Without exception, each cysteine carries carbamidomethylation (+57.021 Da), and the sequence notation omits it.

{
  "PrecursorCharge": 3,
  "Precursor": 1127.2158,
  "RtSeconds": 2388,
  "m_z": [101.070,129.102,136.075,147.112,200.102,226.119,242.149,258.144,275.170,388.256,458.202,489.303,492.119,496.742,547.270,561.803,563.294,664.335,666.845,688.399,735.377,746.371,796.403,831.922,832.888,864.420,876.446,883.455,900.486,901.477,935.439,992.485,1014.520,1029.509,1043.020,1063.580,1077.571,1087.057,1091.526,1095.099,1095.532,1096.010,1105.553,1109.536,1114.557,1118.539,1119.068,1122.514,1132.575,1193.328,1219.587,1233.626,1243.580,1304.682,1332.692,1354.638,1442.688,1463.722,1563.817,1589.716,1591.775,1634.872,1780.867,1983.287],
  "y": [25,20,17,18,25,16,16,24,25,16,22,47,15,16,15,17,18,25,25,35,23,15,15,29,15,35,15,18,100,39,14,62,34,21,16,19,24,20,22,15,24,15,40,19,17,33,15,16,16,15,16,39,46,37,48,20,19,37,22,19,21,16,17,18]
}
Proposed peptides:
1) ARTSFTAEQLQVMQAQFAQDNNPDAQTLQK [near certain]
PTMs: none | Formula: C143H227N43O50S | Error: -0.2 ppm | Share of listed intensity explained: 60% | Measured neutral mass: 3378.626 Da | Residues whose order the peaks leave open: A1-F5, Q16-F17, A18-Q19, D20-N21, P23-D24, A25-Q26
Assignments:
| m/z | ion |
|---|---|
| 900.486 | y8 |
| 992.485 | b9 |
| 1332.692 | b12 |
| 489.303 | y4 |
| 1243.580 | y11 |
| 1105.553 | b10 |
| 1233.626 | b11 |
| 1463.722 | b13 |
| 864.420 | b8 |
| 688.399 | y6 |
| 1014.520 | y9 |
| 831.922 | b15(2+) |
| 664.335 | b6 |
| 666.845 | b12(2+) |
| 275.170 | y2 |
| 200.102 | b4-NH3(2+) |
| 101.070 | imm(Q) |
| 1077.571 | a10 |
| 258.144 | y2-NH3 |
| 735.377 | b7 |
| 1591.775 | b14 |
| 1354.638 | y12-NH3 |
| 129.102 | y1-H2O |
| 1442.688 | y13 |
| 147.112 | y1 |
| 883.455 | y8-NH3 |
| 563.294 | b5 |
| 496.742 | b9(2+) |
| 388.256 | y3 |
| 242.149 | int QL |
| 796.403 | b14(2+) |

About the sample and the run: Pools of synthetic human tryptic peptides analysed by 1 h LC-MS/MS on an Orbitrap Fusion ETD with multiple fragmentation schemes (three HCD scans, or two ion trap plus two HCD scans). Conditions of this sample: run type: standard. Ion dissociation was performed by HCD. Source: synthetic peptides.